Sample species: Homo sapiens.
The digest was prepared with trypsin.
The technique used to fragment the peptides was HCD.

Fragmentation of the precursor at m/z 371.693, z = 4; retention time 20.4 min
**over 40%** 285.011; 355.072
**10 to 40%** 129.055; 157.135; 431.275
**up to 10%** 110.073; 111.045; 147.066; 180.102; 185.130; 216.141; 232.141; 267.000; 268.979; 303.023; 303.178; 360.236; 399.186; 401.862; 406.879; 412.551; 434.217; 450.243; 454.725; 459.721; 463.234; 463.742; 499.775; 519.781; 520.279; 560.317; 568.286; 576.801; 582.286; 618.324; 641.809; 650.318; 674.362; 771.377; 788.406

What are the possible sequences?
ALM[Oxidation]NLHNNEAGRK (prob. 99%)

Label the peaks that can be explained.
360.236 y3; 431.275 y4; 216.141 y4^2+; 560.317 y5; 674.362 y6; 788.406 y7; 463.234 y8^2+; 519.781 y9^2+; 576.801 y10^2+; 650.318 y11^2+; 185.130 b2; 771.377 y7-NH3; 454.725 y8-NH3^2+; 568.286 y10-NH3^2+; 641.809 y11-NH3^2+; 157.135 a2; 110.073 Imm-H

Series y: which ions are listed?
y3, y4, y5, y6, y7, y8, y9, y10 and y11.

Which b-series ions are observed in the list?
b2.

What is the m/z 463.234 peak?
The peak at m/z 463.234 is the ion y8^2+, which here means the last 8 residues (HNNEAGRK), charge 2+.

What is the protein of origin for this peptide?
Protein Wnt-4 (WNT4, P56705), residues 184 to 196.